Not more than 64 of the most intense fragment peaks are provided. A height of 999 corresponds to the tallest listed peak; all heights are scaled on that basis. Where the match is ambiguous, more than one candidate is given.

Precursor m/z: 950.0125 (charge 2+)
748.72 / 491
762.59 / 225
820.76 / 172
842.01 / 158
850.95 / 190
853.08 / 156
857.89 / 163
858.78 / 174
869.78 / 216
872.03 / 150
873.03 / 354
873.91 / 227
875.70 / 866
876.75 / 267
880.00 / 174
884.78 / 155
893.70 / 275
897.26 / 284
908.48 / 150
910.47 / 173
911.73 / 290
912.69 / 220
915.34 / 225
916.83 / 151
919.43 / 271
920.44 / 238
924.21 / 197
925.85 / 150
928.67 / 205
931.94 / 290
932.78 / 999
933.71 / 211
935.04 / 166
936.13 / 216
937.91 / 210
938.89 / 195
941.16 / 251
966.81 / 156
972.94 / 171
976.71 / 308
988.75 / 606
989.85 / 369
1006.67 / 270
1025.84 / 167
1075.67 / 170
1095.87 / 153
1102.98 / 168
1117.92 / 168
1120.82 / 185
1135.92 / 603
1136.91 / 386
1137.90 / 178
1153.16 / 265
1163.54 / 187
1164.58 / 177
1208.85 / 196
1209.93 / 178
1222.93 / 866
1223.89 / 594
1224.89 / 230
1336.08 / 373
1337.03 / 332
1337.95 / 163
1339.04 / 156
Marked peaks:
875.70 y8
988.75 y9
1135.92 y10
1222.93 y11
1336.08 y12
911.73 b8
1120.82 b10-18
893.70 b8-18 or y16^2
941.16 parent-18^2
876.75 y8 13C
989.85 y9 13C
1136.91 y10 13C
1223.89 y11 13C
1337.03 y12 13C
Candidate sequences:
1) LTDSFLSFLNTEIASLK, probability 90%
Modifications: none
Molecular formula: C87H139N19O28
Calculated mass: 1898.0037 Da
Precursor mass error: +3.6 ppm
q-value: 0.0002
Precursor neutral mass: 1898.010 Da

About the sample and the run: This sample is of Selaginella moellendorffii origin. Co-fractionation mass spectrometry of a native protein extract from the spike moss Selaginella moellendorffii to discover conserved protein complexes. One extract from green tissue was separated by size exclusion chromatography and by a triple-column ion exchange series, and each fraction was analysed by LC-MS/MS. The sample: run type: fraction series; material: green tissue; extract: native protein extract, size exclusion chromatography; fraction: SEC fraction 20. The enzyme used for digestion was trypsin. Mass spectrometer: Orbitrap Fusion Lumos. Expect fragment mass errors of up to 0.5 m/z.